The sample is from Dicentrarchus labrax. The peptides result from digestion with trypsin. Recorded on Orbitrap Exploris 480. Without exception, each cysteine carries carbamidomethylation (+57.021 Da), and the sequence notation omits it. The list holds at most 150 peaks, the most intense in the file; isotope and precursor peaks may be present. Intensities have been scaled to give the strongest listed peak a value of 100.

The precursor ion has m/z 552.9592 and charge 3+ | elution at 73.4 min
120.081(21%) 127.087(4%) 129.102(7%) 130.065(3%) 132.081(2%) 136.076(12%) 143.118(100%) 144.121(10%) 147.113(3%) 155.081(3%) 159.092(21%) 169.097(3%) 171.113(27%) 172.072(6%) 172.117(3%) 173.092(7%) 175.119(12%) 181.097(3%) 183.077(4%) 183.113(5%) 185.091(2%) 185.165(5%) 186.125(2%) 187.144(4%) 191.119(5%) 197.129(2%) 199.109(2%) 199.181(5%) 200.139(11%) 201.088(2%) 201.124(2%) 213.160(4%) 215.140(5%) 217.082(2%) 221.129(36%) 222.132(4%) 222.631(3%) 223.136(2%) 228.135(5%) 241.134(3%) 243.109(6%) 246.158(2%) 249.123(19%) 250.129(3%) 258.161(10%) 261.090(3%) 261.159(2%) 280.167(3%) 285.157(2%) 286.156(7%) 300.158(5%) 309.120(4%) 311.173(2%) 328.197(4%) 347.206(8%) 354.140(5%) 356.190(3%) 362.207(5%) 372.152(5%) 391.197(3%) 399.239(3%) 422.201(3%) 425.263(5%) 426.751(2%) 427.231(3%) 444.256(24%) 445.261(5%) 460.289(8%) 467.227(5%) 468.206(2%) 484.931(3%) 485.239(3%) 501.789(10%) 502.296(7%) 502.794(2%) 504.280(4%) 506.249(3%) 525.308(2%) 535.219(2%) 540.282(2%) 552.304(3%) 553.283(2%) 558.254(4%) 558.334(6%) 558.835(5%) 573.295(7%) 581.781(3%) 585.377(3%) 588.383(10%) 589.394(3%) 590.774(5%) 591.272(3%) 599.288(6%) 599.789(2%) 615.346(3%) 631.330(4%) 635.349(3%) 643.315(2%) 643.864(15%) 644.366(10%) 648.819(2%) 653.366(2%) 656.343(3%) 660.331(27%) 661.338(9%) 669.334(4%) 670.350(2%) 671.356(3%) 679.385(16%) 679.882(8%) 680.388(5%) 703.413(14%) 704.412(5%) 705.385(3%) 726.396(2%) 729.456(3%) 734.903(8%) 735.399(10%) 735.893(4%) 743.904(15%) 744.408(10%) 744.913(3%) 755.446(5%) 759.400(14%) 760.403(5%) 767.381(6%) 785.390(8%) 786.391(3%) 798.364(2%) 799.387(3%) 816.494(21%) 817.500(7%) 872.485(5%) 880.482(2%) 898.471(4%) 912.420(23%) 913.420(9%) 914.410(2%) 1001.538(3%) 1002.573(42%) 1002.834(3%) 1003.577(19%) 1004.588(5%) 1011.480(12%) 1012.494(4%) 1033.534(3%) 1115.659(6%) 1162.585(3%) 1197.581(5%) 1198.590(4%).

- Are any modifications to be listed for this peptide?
  No.

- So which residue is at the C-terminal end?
  Arginine, i.e. R.

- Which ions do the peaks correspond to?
  175.119 -> y1; 347.206 -> y3; 444.256 -> y4; 222.631 -> y4++; 573.295 -> y5; 660.331 -> y6; 759.400 -> y7; 872.485 -> y8; 1001.538 -> y9; 228.135 -> b2; 525.308 -> b5; 656.343 -> b6; 785.390 -> b7; 898.471 -> b8; 258.161 -> y2-H2O; 427.231 -> y4-NH3; 643.315 -> y6-NH3; 767.381 -> b7-H2O; 200.139 -> a2; 445.261 -> y4 isotope; 661.338 -> y6 isotope; 760.403 -> y7 isotope; 786.391 -> b7 isotope

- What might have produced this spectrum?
  QVPTVMEIVSEPATR
Match probability: 98%
Could also be: none
Likely co-fragmented peptide: GIEAGNIWLDKLTAR/3 at m/z 552.97, with 171.113 -> b2; 246.158 -> y2; 300.158 -> b3; 460.289 -> y4; 588.383 -> y5; 703.413 -> y6; 816.494 -> y7; 1002.573 -> y8; 1115.659 -> y9